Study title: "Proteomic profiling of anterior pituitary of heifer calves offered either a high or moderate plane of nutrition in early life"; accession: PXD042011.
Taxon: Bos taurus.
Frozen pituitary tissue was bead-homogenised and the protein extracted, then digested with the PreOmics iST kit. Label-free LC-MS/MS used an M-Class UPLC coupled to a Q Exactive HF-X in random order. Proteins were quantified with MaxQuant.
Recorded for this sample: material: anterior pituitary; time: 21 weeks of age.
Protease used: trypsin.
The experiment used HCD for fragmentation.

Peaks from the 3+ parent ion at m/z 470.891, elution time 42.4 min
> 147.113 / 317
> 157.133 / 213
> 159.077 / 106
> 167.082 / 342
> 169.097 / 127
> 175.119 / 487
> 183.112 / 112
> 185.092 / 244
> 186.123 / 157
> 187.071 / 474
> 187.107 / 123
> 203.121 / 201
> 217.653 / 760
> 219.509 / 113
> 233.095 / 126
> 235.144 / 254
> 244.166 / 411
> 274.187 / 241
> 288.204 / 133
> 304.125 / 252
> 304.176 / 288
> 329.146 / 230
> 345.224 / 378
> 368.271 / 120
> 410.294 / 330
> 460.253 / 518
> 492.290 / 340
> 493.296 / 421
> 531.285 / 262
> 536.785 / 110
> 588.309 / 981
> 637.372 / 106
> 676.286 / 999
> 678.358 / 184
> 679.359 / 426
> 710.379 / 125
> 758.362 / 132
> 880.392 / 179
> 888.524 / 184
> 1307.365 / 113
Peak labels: 175.119 is y1; 274.187 is y2; 460.253 is y4; 531.285 is y5; 588.309 is y6; 304.176 is b2; 676.286 is b5
Top candidate: RFPC(+57.02)DFGAGEVR
P(correct): 99%
PTMs: carbamidomethylation on C4 | Calculated monoisotopic mass: 1409.6510 Da | Explained intensity: 33% | Taxon: Bos taurus | Precursor neutral mass: 1409.651 Da | Order not shown by the fragments: R1-F2, P3-D5, G9-E10